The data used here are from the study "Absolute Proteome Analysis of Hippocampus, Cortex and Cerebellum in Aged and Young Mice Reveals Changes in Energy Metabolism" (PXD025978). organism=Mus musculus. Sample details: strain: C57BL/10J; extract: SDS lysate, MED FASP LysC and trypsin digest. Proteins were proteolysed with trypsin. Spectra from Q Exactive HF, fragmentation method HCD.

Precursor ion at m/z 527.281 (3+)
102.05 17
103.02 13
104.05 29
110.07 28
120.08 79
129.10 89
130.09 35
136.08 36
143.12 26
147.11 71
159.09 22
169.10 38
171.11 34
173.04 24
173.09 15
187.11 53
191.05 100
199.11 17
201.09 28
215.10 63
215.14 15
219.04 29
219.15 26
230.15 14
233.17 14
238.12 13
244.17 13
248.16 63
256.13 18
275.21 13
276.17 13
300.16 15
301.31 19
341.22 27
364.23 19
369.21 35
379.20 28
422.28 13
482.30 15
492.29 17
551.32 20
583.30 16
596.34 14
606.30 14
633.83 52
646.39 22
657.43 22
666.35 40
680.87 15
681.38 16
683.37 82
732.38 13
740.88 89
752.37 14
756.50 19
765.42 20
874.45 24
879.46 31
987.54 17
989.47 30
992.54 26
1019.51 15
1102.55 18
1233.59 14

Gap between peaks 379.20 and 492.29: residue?
Gap of 113.09 observed, consistent with residue mass 113.08 for leucine or isoleucine (L/I).

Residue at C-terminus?
Residue: lysine (K).

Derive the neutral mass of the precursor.
M = (m/z − 1.00728) × 3 = 1578.821 Da.

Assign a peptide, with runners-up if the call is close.
VDVTSRAVMEIMTK, 90%

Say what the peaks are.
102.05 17 Imm-E
103.02 13 none
104.05 29 Imm-M
110.07 28 none
120.08 79 none
129.10 89 y1-H2O
130.09 35 y1-NH3
136.08 36 none
143.12 26 none
147.11 71 y1
159.09 22 none
169.10 38 none
171.11 34 none
173.04 24 none
173.09 15 none
187.11 53 a2
191.05 100 none
199.11 17 none
201.09 28 none
215.10 63 b2
215.14 15 none
219.04 29 none
219.15 26 none
230.15 14 y2-H2O
233.17 14 none
238.12 13 none
244.17 13 none
248.16 63 y2
256.13 18 none
275.21 13 none
276.17 13 none
300.16 15 none
301.31 19 none
341.22 27 none
364.23 19 none
369.21 35 none
379.20 28 y3
422.28 13 none
482.30 15 none
492.29 17 y4
551.32 20 none
583.30 16 y10++
596.34 14 none
606.30 14 none
633.83 52 y11++
646.39 22 none
657.43 22 none
666.35 40 none
680.87 15 none
681.38 16 none
683.37 82 y12++
732.38 13 y13-NH3++
740.88 89 y13++
752.37 14 y6
756.50 19 none
765.42 20 none
874.45 24 none
879.46 31 none
987.54 17 none
989.47 30 none
992.54 26 none
1019.51 15 none
1102.55 18 none
1233.59 14 none

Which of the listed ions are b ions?
b2.

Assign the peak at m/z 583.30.
m/z 583.30 is due to y10++, that is, the last 10 residues (SRAVMEIMTK), charge 2+.

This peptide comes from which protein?
Endophilin-A1 (Sh3gl2, Q62420), residues 40 to 53.